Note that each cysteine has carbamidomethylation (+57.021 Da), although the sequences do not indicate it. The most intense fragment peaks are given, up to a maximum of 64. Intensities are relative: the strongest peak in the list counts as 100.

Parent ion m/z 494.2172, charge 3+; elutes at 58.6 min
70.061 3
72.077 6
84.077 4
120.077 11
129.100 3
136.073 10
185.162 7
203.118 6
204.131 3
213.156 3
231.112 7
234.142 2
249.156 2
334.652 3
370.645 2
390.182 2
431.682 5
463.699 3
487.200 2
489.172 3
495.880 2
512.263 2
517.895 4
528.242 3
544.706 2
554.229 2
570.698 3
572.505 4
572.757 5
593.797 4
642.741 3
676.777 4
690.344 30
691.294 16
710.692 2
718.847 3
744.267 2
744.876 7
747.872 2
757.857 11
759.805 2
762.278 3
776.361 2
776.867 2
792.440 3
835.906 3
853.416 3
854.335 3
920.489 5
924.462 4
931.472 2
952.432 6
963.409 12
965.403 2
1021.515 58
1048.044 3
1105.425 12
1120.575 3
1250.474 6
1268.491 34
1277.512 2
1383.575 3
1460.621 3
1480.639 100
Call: not identified

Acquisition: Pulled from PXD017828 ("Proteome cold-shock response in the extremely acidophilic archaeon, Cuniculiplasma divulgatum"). Derived from Cuniculiplasma divulgatum. Conditions of this sample: strain: S5 (JCM 30642T); material: cells; medium: modified DSMZ medium 88. Proteolysis: trypsin.